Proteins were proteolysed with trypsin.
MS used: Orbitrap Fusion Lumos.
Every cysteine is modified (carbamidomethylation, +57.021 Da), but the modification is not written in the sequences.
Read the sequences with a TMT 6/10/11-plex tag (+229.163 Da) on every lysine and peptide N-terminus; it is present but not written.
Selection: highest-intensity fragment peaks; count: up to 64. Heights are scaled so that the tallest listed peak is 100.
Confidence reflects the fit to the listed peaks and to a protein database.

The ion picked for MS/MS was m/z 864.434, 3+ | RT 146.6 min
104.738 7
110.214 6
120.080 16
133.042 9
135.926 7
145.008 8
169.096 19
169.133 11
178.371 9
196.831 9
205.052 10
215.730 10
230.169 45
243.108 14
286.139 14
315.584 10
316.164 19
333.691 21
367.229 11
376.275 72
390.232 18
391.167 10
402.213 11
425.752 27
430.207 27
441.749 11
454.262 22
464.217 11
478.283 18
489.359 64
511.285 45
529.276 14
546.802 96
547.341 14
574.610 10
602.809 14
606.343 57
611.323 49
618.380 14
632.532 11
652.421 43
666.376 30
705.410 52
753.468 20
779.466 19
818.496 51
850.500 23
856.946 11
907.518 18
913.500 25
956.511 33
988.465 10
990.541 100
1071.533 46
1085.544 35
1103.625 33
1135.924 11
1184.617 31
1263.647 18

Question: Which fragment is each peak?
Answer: 376.275 (y1), 489.359 (y2), 652.421 (y3), 753.468 (y4), 913.500 (y5), 1085.544 (y7), 478.283 (b2), 606.343 (b3), 705.410 (b4), 818.496 (b5), 990.541 (b7), 1103.625 (b8), 1263.647 (b9), 286.139 (internal-LGD), 120.080 (immonium F), 133.042 (immonium C(cam)), 230.169 (tag ion)

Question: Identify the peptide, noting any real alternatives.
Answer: TFQVLGDLCNEGDCTYLK (secure, 99%)

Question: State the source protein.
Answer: Methylcrotonoyl-CoA carboxylase 1 (MCCC1, A0ABI7YYC7), residues 582 to 599.

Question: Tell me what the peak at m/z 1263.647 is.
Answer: The peak at m/z 1263.647 is b9: the first 9 residues (TFQVLGDLC), charge 1+.

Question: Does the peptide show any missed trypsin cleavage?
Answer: None.

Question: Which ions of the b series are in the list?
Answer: b2, b3, b4, b5, b7, b8 and b9.